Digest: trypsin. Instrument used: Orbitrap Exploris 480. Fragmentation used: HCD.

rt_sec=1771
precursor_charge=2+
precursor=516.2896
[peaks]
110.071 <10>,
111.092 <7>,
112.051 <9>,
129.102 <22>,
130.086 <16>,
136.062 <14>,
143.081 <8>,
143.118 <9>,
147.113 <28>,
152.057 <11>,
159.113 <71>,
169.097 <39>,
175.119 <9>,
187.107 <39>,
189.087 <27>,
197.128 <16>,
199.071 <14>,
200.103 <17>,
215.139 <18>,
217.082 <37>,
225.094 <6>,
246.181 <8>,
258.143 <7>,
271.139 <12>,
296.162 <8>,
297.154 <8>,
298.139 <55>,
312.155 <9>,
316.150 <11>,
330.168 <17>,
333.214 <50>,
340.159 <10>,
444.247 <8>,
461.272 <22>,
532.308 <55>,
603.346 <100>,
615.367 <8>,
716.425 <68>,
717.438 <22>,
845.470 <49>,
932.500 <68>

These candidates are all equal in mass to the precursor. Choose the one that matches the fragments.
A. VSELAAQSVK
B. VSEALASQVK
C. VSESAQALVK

Choice A (VSELAAQSVK).

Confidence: 0.99
Assigned peaks:
603.35: y(6)
159.11: a(2)
716.43: y(7)
932.50: y(9)
298.14: b(3)-H2O
532.31: y(5)
333.21: y(3)
845.47: y(8)
187.11: b(2)
169.10: b(2)-H2O
217.08: internal SE
147.11: y(1)
189.09: internal SE-CO
129.10: y(1)-H2O
461.27: y(4)
200.10: internal AQ
130.09: y(1)-NH3
199.07: internal SE-H2O
271.14: internal AAQ
316.15: b(3)
143.08: internal AA
246.18: y(2)
444.25: y(4)-NH3
258.14: y(5)-NH3++